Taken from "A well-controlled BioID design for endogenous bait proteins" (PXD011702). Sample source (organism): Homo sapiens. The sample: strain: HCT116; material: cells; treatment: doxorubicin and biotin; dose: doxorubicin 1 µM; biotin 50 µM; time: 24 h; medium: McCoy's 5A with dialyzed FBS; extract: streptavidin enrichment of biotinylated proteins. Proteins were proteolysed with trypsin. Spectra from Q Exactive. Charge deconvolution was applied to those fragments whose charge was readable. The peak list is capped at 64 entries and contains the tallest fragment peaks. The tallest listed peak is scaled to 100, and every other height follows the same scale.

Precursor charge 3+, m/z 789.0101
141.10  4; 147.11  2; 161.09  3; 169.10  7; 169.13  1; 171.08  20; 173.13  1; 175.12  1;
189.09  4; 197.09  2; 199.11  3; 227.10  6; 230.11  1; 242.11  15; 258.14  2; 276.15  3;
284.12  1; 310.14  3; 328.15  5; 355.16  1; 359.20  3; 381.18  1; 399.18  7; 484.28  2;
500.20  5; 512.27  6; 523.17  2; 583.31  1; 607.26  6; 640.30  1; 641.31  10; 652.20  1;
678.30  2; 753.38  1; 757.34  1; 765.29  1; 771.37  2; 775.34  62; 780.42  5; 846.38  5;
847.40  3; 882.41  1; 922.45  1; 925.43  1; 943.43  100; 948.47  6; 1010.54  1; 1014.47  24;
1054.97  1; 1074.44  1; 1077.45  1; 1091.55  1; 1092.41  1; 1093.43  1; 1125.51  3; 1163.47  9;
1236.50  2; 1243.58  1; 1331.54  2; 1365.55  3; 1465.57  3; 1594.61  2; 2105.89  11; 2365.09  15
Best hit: STAPETAIEC(cys)TQAPAPASEDEK 90%
Mods: cysteinylation on C10
Elemental formula: C95H153N25O41S2
Monoisotopic mass: 2364.0097 Da
Precursor error: -0.5 ppm
Explained intensity: 81%
From protein: Chromodomain-helicase-DNA-binding protein 4 (CHD4, Q14839)
Position in protein: 1585-1606
Organism: Homo sapiens
Neutral mass: 2364.008 Da
Stretches of unproven order: S1-T2, P4-I8, T11-Q12, S18-D20
Peak labels:
m/z 147.11: y1+
m/z 276.15: y2+
m/z 607.26: y5+
m/z 678.30: y6+
m/z 775.34: y7+
m/z 846.38: y8+
m/z 943.43: y9+
m/z 1014.47: y10+
m/z 1243.58: y12+
m/z 1465.57: y13+
m/z 1594.61: y14+
m/z 2105.89: y19+
m/z 189.09: b2+
m/z 771.37: b8+
m/z 258.14: y2-H2O+
m/z 757.34: y7-H2O+
m/z 925.43: y9-H2O+
m/z 1125.51: y11-NH3+
m/z 171.08: b2-H2O+
m/z 242.11: b3-H2O+
m/z 640.30: b7-H2O+
m/z 753.38: b8-H2O+
m/z 882.41: b9-H2O+
m/z 161.09: a2+
m/z 141.10: int. AP-CO
m/z 169.10: int. AP
m/z 199.11: int. PE-CO
m/z 227.10: int. PE
m/z 230.11: int. TQ
m/z 310.14: int. PET-H2O
m/z 328.15: int. PET
m/z 399.18: int. TAPE
m/z 500.20: int. PASED
m/z 512.27: int. PETAI
m/z 641.31: int. PETAIE